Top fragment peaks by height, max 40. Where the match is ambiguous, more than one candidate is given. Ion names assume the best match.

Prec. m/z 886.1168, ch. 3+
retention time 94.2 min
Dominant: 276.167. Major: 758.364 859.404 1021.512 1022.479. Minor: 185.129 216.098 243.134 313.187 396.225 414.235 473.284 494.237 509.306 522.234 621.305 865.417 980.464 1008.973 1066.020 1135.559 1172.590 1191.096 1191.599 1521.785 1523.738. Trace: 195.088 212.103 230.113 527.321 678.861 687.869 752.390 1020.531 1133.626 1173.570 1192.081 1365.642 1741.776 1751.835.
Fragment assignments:
y2 276.167
y8 1022.479
y7 859.404
y6 758.364
b22++ 13C 1191.599
b4 414.235
b5-H2O 509.306
y18++ 1008.973
y4 522.234
b4-H2O 396.225
y5 621.305
y17++ 980.464
y9 1135.559
b22++ 1191.096
b15 1521.785
b3 313.187
b2 185.129
internal-EI 243.134
y13 1523.738
y21++ 1172.590
b10 1020.531
b14-H2O++ 687.869
y11 1365.642
b5 527.321
internal-QT-H2O 212.103
y15 1751.835
b15-H2O++ 752.390
internal-QT 230.113
b11 1133.626
internal-GH 195.088
Possible identities:
- AIQTLLGHADLGTTEIYTHVMDTR (near certain, 99%)
Modifications: none; Calculated monoisotopic mass: 2655.3327 Da; Explained intensity: 83%; Backbone bonds with an ion: 17 of 23; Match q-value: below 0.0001; From protein: Tyrosine recombinase XerC (xerC, A1B1J0); Precursor neutral mass: 2655.329 Da

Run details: The origin of the sample is Paracoccus denitrificans PD1222. Cleavage enzyme: trypsin. Acquired on Q Exactive.